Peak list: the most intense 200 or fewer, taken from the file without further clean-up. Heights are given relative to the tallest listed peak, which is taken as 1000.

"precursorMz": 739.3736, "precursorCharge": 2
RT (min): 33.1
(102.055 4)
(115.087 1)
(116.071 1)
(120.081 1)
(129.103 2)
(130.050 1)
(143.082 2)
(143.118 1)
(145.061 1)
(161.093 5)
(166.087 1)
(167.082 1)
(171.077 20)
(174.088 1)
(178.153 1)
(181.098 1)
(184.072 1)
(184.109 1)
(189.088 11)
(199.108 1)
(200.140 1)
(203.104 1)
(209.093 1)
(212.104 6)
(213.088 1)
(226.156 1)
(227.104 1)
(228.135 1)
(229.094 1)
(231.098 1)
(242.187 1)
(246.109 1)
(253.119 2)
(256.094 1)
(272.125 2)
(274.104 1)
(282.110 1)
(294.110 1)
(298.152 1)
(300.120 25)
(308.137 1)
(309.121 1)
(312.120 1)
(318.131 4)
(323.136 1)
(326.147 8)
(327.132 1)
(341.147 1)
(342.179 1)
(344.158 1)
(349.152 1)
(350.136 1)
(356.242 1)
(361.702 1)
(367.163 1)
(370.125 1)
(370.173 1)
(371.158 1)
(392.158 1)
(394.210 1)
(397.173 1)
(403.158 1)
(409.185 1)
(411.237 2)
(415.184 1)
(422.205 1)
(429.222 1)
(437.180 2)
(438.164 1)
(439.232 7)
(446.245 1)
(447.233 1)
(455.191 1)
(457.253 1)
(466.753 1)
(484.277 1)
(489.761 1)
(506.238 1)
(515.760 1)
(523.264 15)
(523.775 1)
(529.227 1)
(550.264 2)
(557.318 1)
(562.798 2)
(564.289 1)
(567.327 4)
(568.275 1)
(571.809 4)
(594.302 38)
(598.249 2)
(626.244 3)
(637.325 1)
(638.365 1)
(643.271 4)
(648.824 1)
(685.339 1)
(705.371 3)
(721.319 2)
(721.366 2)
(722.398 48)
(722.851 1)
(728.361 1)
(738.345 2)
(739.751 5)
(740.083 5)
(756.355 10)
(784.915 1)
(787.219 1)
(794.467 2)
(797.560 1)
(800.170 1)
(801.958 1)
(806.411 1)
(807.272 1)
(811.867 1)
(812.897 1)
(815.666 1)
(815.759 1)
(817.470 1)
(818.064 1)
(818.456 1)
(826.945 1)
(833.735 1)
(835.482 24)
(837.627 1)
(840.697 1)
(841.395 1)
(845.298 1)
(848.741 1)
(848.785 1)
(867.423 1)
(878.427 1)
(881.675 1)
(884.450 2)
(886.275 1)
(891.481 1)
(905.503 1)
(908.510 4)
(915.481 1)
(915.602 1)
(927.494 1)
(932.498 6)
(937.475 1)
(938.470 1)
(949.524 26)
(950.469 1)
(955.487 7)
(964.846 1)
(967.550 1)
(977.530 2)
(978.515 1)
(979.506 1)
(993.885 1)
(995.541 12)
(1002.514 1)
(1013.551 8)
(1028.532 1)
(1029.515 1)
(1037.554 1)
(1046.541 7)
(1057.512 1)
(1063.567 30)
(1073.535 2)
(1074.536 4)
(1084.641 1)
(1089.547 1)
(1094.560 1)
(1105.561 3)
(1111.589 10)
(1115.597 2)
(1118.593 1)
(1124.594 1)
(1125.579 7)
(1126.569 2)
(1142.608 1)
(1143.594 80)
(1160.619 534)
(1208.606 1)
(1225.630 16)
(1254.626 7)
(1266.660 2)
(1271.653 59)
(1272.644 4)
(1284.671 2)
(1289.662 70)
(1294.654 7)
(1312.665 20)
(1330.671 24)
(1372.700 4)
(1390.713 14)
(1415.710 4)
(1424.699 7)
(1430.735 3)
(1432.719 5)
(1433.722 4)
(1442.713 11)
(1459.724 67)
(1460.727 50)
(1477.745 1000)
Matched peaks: 166.09 = y1, 253.12 = y2, 367.16 = y3, 523.26 = y4, 594.30 = y5, 722.40 = y6, 361.70 = y6++, 835.48 = y7, 949.52 = y8, 1063.57 = y9, 1160.62 = y10, 1289.66 = y11, 1390.71 = y12, 189.09 = b2, 318.13 = b3, 415.18 = b4, 529.23 = b5, 643.27 = b6, 756.36 = b7, 884.45 = b8, 955.49 = b9, 1111.59 = b10, 1225.63 = b11, 1312.67 = b12, 349.15 = y3-H2O, 350.14 = y3-NH3, 506.24 = y4-NH3, 705.37 = y6-NH3, 817.47 = y7-H2O, 818.46 = y7-NH3, 932.50 = y8-NH3, 466.75 = y8-NH3++, 1046.54 = y9-NH3, 523.78 = y9-NH3++, 1142.61 = y10-H2O, 1143.59 = y10-NH3, 571.81 = y10-H2O++, 1271.65 = y11-H2O, 1372.70 = y12-H2O, 171.08 = b2-H2O, 300.12 = b3-H2O, 397.17 = b4-H2O, 626.24 = b6-NH3, 867.42 = b8-NH3, 937.48 = b9-H2O, 1094.56 = b10-NH3, 1208.61 = b11-NH3, 1294.65 = b12-H2O, 161.09 = a2, 728.36 = a7, 927.49 = a9, 1284.67 = a12, 1477.75 = prec, 184.11 = int. PN-CO, 199.11 = int. EP-CO, 200.14 = int. KA, 203.10 = int. TE-CO, 209.09 = int. EP-H2O, 212.10 = int. PN, 213.09 = int. TE-H2O, 227.10 = int. EP, 228.14 = int. NL, 229.09 = int. NN, 231.10 = int. TE, 242.19 = int. LK, 323.14 = int. EPN-H2O, 326.15 = int. PNN, 341.15 = int. EPN, 342.18 = int. NNL, 356.24 = int. KAR, 429.22 = int. ARNS, 439.23 = int. PNNL, 455.19 = int. EPNN, 567.33 = int. PNNLK, 638.37 = int. PNNLKA, 102.06 = immonium E, 120.08 = immonium F
Putative peptide: STEPNNLKARNSF
Match confidence: 99%
Next best: n/a
Mods: none | Chemical formula: C62H100N20O22 | Monoisotopic mass: 1476.7321 Da | Intensity explained: 87% | Backbone bonds with an ion: 12 of 12 | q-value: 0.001 | Source protein: Large ribosomal subunit protein eL28 (RPL28, P46779) | Organism: Homo sapiens | Observed mass: 1476.733 Da | Residues the ladder does not order: none

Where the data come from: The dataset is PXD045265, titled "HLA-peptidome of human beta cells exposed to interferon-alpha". Taxon: Homo sapiens. Conditions of this sample: strain: ECN90 beta-cell line; material: pancreatic beta cells; treatment: interferon-alpha; fraction: odd HPLC fractions pool. Digestion: none; peptides measured without protease treatment. The spectra were recorded on Q Exactive HF.